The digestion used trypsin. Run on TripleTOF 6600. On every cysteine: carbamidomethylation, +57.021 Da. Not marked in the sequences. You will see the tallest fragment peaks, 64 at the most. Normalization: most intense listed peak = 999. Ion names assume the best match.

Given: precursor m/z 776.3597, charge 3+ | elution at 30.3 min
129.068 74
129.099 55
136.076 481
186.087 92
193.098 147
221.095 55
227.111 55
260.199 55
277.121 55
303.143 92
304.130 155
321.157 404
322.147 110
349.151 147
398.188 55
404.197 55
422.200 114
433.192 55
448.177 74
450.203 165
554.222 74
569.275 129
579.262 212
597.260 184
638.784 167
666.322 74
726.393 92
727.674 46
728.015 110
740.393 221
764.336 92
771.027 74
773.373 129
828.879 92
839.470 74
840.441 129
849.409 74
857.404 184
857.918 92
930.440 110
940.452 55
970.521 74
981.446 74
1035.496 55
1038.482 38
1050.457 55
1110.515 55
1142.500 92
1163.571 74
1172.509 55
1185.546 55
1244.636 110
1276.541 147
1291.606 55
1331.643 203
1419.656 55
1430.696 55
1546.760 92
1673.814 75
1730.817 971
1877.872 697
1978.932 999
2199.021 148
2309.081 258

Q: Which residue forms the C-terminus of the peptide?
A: Lysine [K].

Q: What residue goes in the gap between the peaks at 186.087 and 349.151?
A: The gap amounts to 163.064; the matching residue is tyrosine (Y) at residue mass 163.063.

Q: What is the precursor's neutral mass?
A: Applying (m/z − 1.00728) × 3 yields 2326.057 Da.

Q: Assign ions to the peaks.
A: b2 (129.07) | imm(Y) (136.08) | b3 (186.09) | int(GY-CO) (193.10) | int(GY) (221.10) | y2 (260.20) | a4 (321.16) | b4 (349.15) | b5 (450.20) | a6 (569.28) | b6-H2O (579.26) | b6 (597.26) | y11²⁺ (666.32) | y6 (726.39) | b8-H2O (764.34) | y13²⁺ (773.37) | y14-NH3²⁺ (828.88) | y7 (840.44) | y15-NH3²⁺ (857.40) | y16-H2O²⁺ (930.44) | y17-NH3²⁺ (981.45) | y11 (1331.64) | y12 (1430.70) | y14 (1673.81) | y15 (1730.82) | y16 (1877.87) | y17 (1978.93) | y19 (2199.02)

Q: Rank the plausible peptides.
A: GAGYTFGQDVSEQFNHTNNLK
Match confidence: 99%
Competing matches: n/a

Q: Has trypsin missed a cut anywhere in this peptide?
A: None.

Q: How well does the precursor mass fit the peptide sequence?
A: Expected m/z 776.3611; deviation -1.8 ppm.